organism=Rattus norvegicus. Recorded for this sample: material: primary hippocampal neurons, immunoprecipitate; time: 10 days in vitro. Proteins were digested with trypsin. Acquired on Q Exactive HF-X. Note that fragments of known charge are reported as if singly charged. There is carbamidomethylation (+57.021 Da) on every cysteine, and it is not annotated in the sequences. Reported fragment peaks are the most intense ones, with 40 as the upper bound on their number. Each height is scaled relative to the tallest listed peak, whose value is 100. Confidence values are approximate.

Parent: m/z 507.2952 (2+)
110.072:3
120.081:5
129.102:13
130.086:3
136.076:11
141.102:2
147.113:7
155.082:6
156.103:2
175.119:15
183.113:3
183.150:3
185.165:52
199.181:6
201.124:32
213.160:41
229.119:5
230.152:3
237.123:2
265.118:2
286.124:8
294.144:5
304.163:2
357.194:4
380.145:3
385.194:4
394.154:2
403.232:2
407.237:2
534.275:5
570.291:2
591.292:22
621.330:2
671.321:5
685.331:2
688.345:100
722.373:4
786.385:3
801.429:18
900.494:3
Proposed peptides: {"IVLPGMVER": "more likely than not", "LVLPGMVER": "less likely"}
I/L variants: identical fragment masses.
Peak assignments under the best match:
175.119  y1
304.163  y2
403.232  y3
534.275  y4
591.292  y5
688.345  y6
801.429  y7
900.494  y8
213.160  b2
671.321  y6-NH3
185.165  a2
155.082  int. PG
201.124  int. VE-CO
229.119  int. VE
286.124  int. PGM